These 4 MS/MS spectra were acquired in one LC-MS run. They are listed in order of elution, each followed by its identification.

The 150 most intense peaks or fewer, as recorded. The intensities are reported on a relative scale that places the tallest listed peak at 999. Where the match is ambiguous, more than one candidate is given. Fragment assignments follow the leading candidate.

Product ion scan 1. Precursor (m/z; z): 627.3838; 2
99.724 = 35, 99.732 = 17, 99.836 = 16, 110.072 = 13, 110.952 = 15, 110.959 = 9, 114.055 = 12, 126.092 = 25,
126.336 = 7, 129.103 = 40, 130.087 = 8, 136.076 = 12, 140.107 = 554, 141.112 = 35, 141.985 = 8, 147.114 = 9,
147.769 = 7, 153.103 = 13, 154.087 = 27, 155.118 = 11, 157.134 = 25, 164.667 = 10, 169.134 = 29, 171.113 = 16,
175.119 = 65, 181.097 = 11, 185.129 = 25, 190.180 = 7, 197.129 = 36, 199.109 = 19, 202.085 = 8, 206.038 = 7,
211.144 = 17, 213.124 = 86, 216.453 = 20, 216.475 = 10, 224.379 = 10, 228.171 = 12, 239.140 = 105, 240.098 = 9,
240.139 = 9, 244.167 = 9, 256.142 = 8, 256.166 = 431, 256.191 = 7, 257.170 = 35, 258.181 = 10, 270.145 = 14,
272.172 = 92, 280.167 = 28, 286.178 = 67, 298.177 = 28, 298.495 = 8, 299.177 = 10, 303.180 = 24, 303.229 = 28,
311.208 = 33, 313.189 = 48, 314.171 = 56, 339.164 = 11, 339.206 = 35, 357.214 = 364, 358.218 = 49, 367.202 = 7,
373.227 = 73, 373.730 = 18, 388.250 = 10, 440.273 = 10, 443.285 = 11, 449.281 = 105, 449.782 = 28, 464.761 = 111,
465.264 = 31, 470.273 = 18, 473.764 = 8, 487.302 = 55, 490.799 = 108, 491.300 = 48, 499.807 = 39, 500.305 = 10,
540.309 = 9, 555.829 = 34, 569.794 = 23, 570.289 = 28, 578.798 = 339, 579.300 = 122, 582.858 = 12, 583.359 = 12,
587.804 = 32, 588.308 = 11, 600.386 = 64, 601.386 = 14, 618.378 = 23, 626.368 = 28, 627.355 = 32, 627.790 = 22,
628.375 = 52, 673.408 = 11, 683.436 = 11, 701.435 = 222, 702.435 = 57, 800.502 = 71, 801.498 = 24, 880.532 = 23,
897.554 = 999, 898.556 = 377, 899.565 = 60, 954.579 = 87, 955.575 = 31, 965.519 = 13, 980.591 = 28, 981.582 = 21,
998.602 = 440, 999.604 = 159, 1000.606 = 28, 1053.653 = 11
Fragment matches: PV-CO internal = 169.134; TP-CO internal = 171.113; y1+ = 175.119; TP-H2O internal = 181.097; PV internal = 197.129; TP internal = 199.109; a2+ = 228.171; b2-NH3+ = 239.140; b2+ = 256.166; b2+ isotope = 257.170; K[+56.0262]T-CO internal = 258.181; TPV-H2O internal = 280.167; K[+56.0262]T internal = 286.178; TPV internal = 298.177; TPV internal isotope = 299.177; y2+ = 303.180; K[+56.0262]Q internal = 313.189; b3-H2O+ = 339.206; b3+ = 357.214; b3+ isotope = 358.218; y7-H2O++ = 440.273; y7++ = 449.281; y7++ isotope = 449.782; y3-NH3+ = 470.273; y3+ = 487.302; y8-H2O++ = 490.799; y8-H2O++ isotope = 491.300; y8++ = 499.807; y8++ isotope = 500.305; y9-H2O++ = 582.858; y9-H2O++ isotope = 583.359; y4+ = 600.386; y4+ isotope = 601.386; precursor-H2O++ = 618.378; y5+ = 701.435; y5+ isotope = 702.435; y6+ = 800.502; y7-NH3+ = 880.532; y7+ = 897.554; y7+ isotope = 898.556; y7+ 2nd isotope = 899.565; y8-H2O+ = 980.591; y8-NH3+ = 981.582; y8+ = 998.602; y8+ isotope = 999.604; y8+ 2nd isotope = 1000.606
Rank 1: AK[+56.0262]TPVTLK[+56.0262]QR
Certainty: fairly high
Modified residues: propionylation on K2 and propionylation on K8 | Error: +2.2 ppm | Organism: Homo sapiens

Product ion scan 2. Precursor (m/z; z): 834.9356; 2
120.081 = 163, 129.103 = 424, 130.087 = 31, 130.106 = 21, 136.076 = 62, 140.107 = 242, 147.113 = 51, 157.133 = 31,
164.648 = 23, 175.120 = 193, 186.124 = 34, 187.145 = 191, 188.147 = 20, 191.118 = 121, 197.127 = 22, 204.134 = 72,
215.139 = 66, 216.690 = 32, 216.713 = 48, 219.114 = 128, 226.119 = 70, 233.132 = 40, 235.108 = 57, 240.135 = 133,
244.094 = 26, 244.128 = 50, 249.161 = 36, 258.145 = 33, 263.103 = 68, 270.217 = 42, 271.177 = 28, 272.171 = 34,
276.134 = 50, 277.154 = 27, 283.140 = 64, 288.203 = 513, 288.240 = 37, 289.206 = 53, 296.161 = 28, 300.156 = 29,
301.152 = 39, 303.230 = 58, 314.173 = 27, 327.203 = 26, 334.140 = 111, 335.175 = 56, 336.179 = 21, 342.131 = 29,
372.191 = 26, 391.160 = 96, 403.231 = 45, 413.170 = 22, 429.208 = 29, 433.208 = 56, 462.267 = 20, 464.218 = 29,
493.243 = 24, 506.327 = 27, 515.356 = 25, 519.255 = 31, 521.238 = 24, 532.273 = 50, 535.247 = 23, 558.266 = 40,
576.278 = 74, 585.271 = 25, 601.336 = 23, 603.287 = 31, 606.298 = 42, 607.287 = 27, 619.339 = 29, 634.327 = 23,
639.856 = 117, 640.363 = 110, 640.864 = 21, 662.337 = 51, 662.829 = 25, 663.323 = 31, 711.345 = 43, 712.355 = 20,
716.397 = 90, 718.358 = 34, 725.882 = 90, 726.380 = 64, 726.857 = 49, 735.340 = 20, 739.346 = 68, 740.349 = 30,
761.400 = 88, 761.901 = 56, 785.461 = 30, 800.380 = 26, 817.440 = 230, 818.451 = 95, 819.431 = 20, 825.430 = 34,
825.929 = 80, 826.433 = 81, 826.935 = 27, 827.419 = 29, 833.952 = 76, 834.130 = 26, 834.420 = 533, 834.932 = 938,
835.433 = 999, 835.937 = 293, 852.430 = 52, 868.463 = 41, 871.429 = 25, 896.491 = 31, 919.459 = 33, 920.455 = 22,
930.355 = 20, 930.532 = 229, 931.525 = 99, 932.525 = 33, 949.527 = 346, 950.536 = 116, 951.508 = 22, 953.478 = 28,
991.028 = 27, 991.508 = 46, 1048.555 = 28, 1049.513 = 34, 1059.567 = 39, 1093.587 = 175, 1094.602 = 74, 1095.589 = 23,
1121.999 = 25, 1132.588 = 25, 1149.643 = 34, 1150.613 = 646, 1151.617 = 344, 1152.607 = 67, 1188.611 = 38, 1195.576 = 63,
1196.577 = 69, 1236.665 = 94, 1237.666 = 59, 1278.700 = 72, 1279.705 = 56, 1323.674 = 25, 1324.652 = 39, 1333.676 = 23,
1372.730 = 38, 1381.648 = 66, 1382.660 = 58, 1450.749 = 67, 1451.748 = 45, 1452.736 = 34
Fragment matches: immonium F = 120.081; immonium Y = 136.076; y1+ = 175.120; KG internal = 186.124; LT-CO internal = 187.145; LT-CO internal isotope = 188.147; a2+ = 191.118; LT-H2O internal = 197.127; LT internal = 215.139; b2+ = 219.114; AGD internal = 244.094; DK internal = 244.128; YL-CO internal = 249.161; y2-NH3+ = 271.177; b3+ = 276.134; YL internal = 277.154; y2+ = 288.203; y2+ isotope = 289.206; K[+56.0262]E-H2O internal = 296.161; GDK internal = 301.152; K[+56.0262]E internal = 314.173; AGDK internal = 372.191; b4+ = 391.160; y3+ = 403.231; DKGY internal = 464.218; b5+ = 519.255; y4+ = 532.273; b6-H2O+ = 558.266; b6+ = 576.278; y10++ = 639.856; y10++ isotope = 640.363; y10++ 2nd isotope = 640.864; a7+ = 711.345; a7+ isotope = 712.355; y5+ = 716.397; y12++ = 725.882; y12++ isotope = 726.380; b7+ = 739.346; b7+ isotope = 740.349; y13++ = 761.400; y13++ isotope = 761.901; y6+ = 817.440; precursor-H2O++ = 825.929; precursor-H2O++ isotope = 826.433; precursor-H2O++ 2nd isotope = 826.935; precursor++ = 834.932; precursor++ isotope = 835.433; precursor++ 2nd isotope = 835.937; b8+ = 852.430; y7+ = 930.532; b9+ = 953.478; y8+ = 1093.587; y9-H2O+ = 1132.588; y9+ = 1150.613; y9+ isotope = 1151.617; y10+ = 1278.700; y10+ isotope = 1279.705; b12+ = 1381.648; b12+ isotope = 1382.660; y12+ = 1450.749; y12+ isotope = 1451.748
Rank 1: FAGDKGYLTK[+56.0262]EDLR
Certainty: fairly high
Modified residues: propionylation on K10 | Error: +2.9 ppm | Organism: Homo sapiens

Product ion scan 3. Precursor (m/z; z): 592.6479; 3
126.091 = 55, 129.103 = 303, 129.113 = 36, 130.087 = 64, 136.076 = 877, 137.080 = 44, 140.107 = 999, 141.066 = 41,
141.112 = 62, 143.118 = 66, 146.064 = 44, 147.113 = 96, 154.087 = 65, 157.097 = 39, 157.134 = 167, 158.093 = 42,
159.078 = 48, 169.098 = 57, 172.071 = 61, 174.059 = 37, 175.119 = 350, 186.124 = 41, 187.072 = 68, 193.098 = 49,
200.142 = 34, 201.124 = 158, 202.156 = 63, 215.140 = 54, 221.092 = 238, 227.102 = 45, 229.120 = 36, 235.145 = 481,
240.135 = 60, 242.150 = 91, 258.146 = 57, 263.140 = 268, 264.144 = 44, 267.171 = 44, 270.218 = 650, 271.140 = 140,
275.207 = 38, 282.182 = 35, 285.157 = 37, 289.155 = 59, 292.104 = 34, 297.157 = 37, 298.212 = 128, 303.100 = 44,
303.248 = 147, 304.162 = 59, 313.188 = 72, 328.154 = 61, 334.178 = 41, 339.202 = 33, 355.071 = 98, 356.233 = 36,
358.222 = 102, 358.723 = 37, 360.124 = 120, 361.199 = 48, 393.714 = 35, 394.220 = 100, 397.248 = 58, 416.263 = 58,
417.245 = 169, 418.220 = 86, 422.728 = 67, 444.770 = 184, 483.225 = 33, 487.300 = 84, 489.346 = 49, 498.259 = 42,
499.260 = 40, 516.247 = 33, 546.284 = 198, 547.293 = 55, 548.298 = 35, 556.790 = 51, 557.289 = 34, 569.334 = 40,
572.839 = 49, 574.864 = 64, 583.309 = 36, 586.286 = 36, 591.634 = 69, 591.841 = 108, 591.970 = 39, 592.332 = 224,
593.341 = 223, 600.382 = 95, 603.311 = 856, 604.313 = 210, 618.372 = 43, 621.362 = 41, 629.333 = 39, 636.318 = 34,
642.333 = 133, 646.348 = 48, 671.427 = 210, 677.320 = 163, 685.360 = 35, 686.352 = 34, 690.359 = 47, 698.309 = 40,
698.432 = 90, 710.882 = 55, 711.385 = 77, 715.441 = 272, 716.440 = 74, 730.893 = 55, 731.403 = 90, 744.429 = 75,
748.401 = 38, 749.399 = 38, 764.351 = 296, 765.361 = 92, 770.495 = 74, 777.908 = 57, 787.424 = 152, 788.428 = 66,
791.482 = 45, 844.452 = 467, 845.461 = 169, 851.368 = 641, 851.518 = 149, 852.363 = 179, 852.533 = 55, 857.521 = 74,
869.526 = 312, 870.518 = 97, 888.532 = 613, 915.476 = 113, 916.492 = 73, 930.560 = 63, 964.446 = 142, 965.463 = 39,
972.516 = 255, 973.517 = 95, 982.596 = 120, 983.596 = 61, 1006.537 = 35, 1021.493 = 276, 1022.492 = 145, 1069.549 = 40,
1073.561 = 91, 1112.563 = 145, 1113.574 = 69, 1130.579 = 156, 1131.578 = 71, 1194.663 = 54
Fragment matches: immonium R = 129.113; immonium Y = 136.076; immonium Y isotope = 137.080; y1-NH3+ = 158.093; y1+ = 175.119; a2+ = 235.145; b2+ = 263.140; b2+ isotope = 264.144; VGN internal = 271.140; GNL internal = 285.157; y2+ = 304.162; AGK[+56.0262] internal = 313.188; y6++ = 394.220; y3+ = 417.245; y7++ = 422.728; b5-NH3+ = 516.247; y4+ = 546.284; y4+ isotope = 547.293; y4+ 2nd isotope = 548.298; y11-H2O++ = 556.790; y11-H2O++ isotope = 557.289; y5-NH3+ = 586.286; y5+ = 603.311; y5+ isotope = 604.313; b6-NH3+ = 629.333; b6+ = 646.348; b7-H2O+ = 685.360; b7-NH3+ = 686.352; y15-H2O++ = 748.401; y6+ = 787.424; y6+ isotope = 788.428; y7+ = 844.452; y7+ isotope = 845.461; y8+ = 915.476; y9+ = 972.516; y9+ isotope = 973.517; y10+ = 1073.561; y11-H2O+ = 1112.563; y11-H2O+ isotope = 1113.574; y11+ = 1130.579; y11+ isotope = 1131.578
Rank 1: VYVGNLGTGAGK[+56.0262]GELER
Certainty: fairly high
Modified residues: propionylation on K12 | Error: +0.3 ppm | Organism: Homo sapiens

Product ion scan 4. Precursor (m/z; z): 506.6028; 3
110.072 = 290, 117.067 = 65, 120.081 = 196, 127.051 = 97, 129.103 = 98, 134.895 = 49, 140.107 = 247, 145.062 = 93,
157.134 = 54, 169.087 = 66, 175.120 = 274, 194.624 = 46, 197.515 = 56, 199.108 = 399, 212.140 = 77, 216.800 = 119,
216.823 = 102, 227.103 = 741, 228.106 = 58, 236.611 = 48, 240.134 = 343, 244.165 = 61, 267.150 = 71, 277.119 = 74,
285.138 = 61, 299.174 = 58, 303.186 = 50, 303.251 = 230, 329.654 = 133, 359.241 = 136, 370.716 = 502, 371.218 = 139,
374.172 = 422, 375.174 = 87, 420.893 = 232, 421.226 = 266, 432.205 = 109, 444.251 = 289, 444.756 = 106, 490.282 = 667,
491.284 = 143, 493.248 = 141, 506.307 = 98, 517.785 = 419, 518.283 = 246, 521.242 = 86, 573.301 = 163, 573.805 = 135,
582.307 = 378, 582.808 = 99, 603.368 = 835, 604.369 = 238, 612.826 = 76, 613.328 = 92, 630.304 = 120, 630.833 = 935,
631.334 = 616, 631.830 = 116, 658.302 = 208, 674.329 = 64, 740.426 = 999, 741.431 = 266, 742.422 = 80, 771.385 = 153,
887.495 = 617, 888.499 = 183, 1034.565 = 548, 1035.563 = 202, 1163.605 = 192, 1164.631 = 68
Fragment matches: immonium H = 110.072; a2+ = 117.067; immonium F = 120.081; b2-H2O+ = 127.051; b2+ = 145.062; y1+ = 175.120; PE-CO internal = 199.108; PE internal = 227.103; PE internal isotope = 228.106; b3-H2O+ = 240.134; EF internal = 277.119; FH internal = 285.138; y2+ = 359.241; y5++ = 370.716; y5++ isotope = 371.218; PEF internal = 374.172; PEF internal isotope = 375.174; y9+++ = 420.893; y9+++ isotope = 421.226; FFH internal = 432.205; y6++ = 444.251; y6++ isotope = 444.756; y3+ = 490.282; y3+ isotope = 491.284; y7++ = 517.785; y7++ isotope = 518.283; PEFF internal = 521.242; y8-H2O++ = 573.301; y8-H2O++ isotope = 573.805; y8++ = 582.307; y8++ isotope = 582.808; y4+ = 603.368; y4+ isotope = 604.369; y9++ = 630.833; y9++ isotope = 631.334; y9++ 2nd isotope = 631.830; PEFFH internal = 658.302; y5+ = 740.426; y5+ isotope = 741.431; PEFFHI internal = 771.385; y6+ = 887.495; y6+ isotope = 888.499; y7+ = 1034.565; y7+ isotope = 1035.563; y8+ = 1163.605
Rank 1: GSIPEFFHIMK[+56.0262]R
Certainty: fairly high
Modified residues: propionylation on K11 | Error: +0.3 ppm | Organism: Homo sapiens

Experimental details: The specimen is from Homo sapiens. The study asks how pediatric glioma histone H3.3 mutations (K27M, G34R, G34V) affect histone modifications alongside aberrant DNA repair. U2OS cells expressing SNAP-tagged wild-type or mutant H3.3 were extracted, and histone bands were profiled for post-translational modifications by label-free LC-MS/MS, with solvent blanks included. Sample details: strain: U2OS; material: cells (histone gel bands from total extract). Proteolytic enzyme: trypsin. Measured on Q Exactive HF (HCD).